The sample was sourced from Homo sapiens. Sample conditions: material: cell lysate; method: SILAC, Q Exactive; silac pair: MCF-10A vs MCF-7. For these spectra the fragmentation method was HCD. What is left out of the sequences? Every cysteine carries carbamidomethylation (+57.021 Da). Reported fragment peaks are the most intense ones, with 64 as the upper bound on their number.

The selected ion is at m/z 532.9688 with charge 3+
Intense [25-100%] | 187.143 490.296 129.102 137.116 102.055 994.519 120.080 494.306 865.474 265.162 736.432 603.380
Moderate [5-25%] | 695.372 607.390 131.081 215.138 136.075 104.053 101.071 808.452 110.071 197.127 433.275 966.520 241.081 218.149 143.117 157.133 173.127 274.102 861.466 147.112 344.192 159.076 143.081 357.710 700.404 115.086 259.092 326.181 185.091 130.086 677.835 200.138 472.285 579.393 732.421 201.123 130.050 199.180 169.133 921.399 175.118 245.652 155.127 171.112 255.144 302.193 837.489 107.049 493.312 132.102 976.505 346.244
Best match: (-17.03)-QLLRIEEELGSKAK
Probability: 99%
Lower-ranked matches: nothing close
Mods: cyclisation to pyroglutamate on the N-terminus; Elemental formula: C70H121N19O23; Error: -2.3 ppm; Cleavages seen: 10 of 13; From protein: Alpha-enolase (ENO1, P06733); Neutral mass: 1595.885 Da
Matched peaks: immonium Q (101.07), immonium E (102.06), y1-H2O (129.10), y1-NH3 (130.09), y1 (147.11), a2 (197.13), y2-H2O (200.14), y2-NH3 (201.12), y2 (218.15), y5++ (245.65), y6++ (302.19), int(GSKA) (344.19), y3 (346.24), y7-H2O++ (357.71), y4 (433.28), y5-H2O (472.29), y5 (490.30), b4 (494.31), a5 (579.39), y6 (603.38), b5 (607.39), y7 (732.42), b6 (736.43), y8 (861.47), b7 (865.47), a8 (966.52), b8-H2O (976.51), b8 (994.52)